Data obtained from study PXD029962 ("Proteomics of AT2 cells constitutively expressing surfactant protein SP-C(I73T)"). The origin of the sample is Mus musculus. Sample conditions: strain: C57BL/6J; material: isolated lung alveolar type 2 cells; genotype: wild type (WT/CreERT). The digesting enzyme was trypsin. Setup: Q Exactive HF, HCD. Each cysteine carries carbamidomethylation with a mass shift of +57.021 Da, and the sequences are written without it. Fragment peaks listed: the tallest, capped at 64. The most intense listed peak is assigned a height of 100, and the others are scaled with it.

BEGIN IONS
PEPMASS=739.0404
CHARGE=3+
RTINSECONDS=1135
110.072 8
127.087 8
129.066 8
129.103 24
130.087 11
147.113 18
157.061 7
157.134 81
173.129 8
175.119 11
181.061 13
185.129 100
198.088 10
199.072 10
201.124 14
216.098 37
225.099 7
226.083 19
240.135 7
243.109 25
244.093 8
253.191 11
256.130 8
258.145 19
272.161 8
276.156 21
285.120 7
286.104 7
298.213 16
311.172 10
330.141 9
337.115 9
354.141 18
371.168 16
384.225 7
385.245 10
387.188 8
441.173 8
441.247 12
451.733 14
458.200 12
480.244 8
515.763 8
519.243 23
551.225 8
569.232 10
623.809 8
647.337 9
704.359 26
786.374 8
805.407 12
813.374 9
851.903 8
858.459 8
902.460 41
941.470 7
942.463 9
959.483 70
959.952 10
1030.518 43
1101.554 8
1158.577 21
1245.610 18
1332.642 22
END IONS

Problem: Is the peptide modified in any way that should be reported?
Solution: No, there is none to report.

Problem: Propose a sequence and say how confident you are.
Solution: LALSQNQQSSGAAGPTGKNEEK, confident, 99%

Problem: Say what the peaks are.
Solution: 185.129: b2, 157.134: a2, 959.483: y9, 1030.518: y10, 902.460: y8, 216.098: int. SQ, 704.359: y6, 243.109: int. QN, 129.103: y1-H2O, 519.243: y4, 1332.642: y14, 276.156: y2, 1158.577: y12, 226.083: int. NE-H2O, 258.145: y2-H2O, 1245.610: y13, 147.113: y1, 371.168: int. QNQ, 298.213: b3, 201.124: int. LS, 451.733: y8^2+, 805.407: y7, 458.200: int. SQNQ, 130.087: y1-NH3, 385.245: b4, 198.088: int. SQ-H2O, 647.337: y5, 330.141: int. SQN, 942.463: y9-NH3, 786.374: y16-NH3^2+, 272.161: int. ALS, 173.129: int. LS-CO, 387.188: y3-H2O, 256.130: int. GPT, 1101.554: y11, 515.763: y10^2+, 244.093: int. NE, 129.066: int. GA, 480.244: y9^2+, 851.903: y17^2+, 384.225: int. PTGK, 941.470: y9-H2O

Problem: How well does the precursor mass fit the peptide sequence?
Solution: The theoretical value, m/z 739.0365, yields a relative error of +5.3 ppm.